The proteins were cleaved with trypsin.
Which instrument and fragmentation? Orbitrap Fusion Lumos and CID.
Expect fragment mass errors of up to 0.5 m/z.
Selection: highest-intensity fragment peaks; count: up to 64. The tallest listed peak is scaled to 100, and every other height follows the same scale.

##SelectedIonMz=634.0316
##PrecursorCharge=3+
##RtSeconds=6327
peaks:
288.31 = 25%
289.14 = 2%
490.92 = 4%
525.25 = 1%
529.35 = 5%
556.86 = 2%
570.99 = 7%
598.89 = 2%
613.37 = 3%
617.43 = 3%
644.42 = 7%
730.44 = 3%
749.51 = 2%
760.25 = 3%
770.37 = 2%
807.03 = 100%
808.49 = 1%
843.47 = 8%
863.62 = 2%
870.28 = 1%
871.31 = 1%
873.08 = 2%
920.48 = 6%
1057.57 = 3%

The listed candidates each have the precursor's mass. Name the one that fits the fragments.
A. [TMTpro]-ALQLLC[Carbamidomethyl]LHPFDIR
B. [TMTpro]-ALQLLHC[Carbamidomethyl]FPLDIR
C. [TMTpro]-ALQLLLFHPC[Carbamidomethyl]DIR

B, which is [TMTpro]-ALQLLHC[Carbamidomethyl]FPLDIR.

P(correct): 99%
Peaks accounted for: 807.03 b11(2+) | 288.31 y2 | 843.47 b5 | 570.99 b7(2+) | 644.42 b8(2+) | 920.48 y7 | 529.35 y8(2+) | 490.92 b6(2+) | 730.44 b4 | 613.37 y5 | 617.43 b3 | 1057.57 y8